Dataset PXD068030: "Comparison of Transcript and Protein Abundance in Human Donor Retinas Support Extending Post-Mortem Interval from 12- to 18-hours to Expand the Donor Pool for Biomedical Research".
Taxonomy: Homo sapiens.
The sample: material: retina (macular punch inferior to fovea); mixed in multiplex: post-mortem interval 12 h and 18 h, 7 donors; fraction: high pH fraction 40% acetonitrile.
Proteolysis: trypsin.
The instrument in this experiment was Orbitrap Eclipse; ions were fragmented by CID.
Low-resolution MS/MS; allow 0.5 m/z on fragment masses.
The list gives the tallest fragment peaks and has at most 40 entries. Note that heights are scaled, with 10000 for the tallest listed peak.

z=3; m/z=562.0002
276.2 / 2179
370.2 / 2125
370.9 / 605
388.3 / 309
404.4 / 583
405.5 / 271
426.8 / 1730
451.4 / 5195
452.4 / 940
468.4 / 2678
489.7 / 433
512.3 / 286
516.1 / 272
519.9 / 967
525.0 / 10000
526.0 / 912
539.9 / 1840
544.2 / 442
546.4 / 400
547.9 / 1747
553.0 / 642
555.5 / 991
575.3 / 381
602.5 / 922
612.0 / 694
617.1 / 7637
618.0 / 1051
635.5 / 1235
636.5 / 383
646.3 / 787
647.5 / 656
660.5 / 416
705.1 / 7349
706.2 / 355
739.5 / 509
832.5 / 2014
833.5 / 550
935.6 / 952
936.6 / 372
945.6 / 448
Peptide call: [TMTpro]-LLAHIWALADTR (secure, 99%)
Elemental formula: C72[13C]7H127N19[15N]2O19; Calculated mass: 1682.9793 Da; Error: -0.3 ppm; Share of listed intensity explained: 35%; Bonds covered: 7 of 11; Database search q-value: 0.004; Taxon: Homo sapiens; Peptide ends: one end was not made by the enzyme
Assigned peaks:
ion	m/z
b10++	705.1
y2	276.2
b4++	370.2
y7	832.5
b5++	426.8
b7++	555.5
b6++	519.9
b3	602.5
y6	646.3
b8++	612.0
y7 13C	833.5
b4	739.5
y8	945.6
b7-H2O++	546.4
y5	575.3